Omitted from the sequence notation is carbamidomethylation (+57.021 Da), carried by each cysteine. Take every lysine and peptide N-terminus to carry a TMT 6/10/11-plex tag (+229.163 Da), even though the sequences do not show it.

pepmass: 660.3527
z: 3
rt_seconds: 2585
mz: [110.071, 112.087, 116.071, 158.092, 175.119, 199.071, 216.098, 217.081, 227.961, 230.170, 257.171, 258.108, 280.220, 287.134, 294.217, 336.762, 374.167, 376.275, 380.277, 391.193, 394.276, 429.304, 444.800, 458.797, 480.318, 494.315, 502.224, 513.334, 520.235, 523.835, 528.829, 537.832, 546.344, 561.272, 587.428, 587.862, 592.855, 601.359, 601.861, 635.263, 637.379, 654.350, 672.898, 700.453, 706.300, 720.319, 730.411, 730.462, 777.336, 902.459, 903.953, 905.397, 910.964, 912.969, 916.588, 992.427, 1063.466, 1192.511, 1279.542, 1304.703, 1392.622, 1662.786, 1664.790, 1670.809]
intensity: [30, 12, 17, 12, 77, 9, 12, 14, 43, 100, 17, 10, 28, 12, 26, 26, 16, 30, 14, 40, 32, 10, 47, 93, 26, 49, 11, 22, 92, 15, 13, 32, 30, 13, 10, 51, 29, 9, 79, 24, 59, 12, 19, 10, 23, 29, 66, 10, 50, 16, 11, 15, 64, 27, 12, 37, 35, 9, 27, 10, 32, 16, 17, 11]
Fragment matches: y1 at 175.12, y3 at 391.19, y4 at 520.24, y5 at 635.26, y6 at 706.30, y7 at 777.34, y8 at 905.40, y9 at 992.43, y10 at 1063.47, y11 at 1192.51, y12 at 1279.54, y13 at 1392.62, b1 at 587.43, b1^2 at 294.22, b3^2 at 394.28, b4 at 916.59, b4^2 at 458.80, b5^2 at 494.32, b6^2 at 537.83, b7^2 at 601.86, b8^2 at 637.38, b9^2 at 672.90, b10^2 at 730.41, y1-NH3 at 158.09, y2-NH3 at 287.13, y3-NH3 at 374.17, y4-H2O at 502.22, b6-H2O^2 at 528.83, b7-H2O^2 at 592.86, prec-H2O^3 at 654.35, int SE-H2O at 199.07, int SQ at 216.10, int SE at 217.08, int AAD at 258.11, immonium R-NH3 at 112.09, cleaved tag at 230.17
Suggested sequence: KLSEASQAADESER (99%)
Chemical formula: C76[13C]8H141N21[15N]2O31; Explained intensity: 65%; Cleavages seen: 12 of 13; Termini: one end was not made by the enzyme

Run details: Material from Drosophila melanogaster was analysed. The sample: material: embryos; time: 18-24 h after egg laying; extract: anti-HA immunoprecipitation; mixed conditions: BRWD3-HA IP and Oregon-R control IP, 3 replicates each. Proteins were digested with trypsin. The measurements used Orbitrap Fusion as the mass spectrometer and HCD for fragmentation.